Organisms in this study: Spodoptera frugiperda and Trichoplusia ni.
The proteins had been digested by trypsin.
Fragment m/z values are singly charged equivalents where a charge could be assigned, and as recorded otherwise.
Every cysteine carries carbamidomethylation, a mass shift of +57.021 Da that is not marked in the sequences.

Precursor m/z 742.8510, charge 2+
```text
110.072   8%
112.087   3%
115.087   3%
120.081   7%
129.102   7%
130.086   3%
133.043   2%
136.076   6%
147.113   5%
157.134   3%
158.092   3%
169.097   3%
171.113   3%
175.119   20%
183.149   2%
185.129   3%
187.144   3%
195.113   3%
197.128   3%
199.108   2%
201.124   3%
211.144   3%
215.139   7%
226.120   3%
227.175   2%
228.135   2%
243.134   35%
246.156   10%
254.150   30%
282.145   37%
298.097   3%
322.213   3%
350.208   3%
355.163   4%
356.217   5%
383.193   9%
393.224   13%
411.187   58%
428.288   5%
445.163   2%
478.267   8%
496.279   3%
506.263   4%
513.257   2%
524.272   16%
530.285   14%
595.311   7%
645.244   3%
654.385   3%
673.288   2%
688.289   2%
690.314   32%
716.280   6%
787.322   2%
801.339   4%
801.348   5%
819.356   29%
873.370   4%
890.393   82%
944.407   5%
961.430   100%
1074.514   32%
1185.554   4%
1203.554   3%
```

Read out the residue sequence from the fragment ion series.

Taking the precursor at m/z 742.8510 with its charge of 2+, we get a neutral mass of 1483.687 Da.

y ions, from the C-terminus, starting at water plus a proton (19.018):
y1 175.119: +156.101 = R
y2 246.156: +71.037 = A
y3 393.224: +147.068 = F
y4 530.285: +137.061 = H
y5 690.314: +160.029 = C(+57.02)
y6 819.356: +129.042 = E
y7 890.393: +71.037 = A
y8 961.430: +71.037 = A
y9 1074.514: +113.084 = L/I
y10 1203.554: +129.040 = E
The last y ion falls 281.14 short of MH+, which corresponds to a gap, not read here

b-ion ladder, read starting at the N-terminus, from a single proton (1.007):
b(n) 282.145: +281.138 = a gap, not read here
b(n) 411.187: +129.042 = E
b(n) 524.272: +113.085 = L/I
b(n) 595.311: +71.039 = A

Combined: [281.138]ELAAECHFAR. These steps give only the mass of each gap. Read L as L or I.

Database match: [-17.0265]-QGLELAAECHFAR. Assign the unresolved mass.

281.138 Da is [-17.0265]-QGL, whose residues add up to 281.138.
Calculated mass 1483.688 Da; observed 1483.687 Da.

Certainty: high, 99%
Marked peaks:
110.072 → imm H
112.087 → imm R-NH3
120.081 → imm F
133.043 → imm C(cam)
157.134 → LA-CO internal
158.092 → y1-NH3
171.113 → GL internal
175.119 → y1
185.129 → LA internal
215.139 → LE-CO internal
243.134 → LE internal
246.156 → y2
254.150 → a3
282.145 → b3
298.097 → CH internal
356.217 → LEL internal
383.193 → a4
393.224 → y3
411.187 → b4
445.163 → CHF internal
496.279 → a5
506.263 → b5-H2O
513.257 → y4-NH3
524.272 → b5
530.285 → y4
595.311 → b6
673.288 → y5-NH3
690.314 → y5
801.348 → y6-H2O
819.356 → y6
873.370 → y7-NH3
890.393 → y7
944.407 → y8-NH3
961.430 → y8
1074.514 → y9
1185.554 → y10-H2O
1203.554 → y10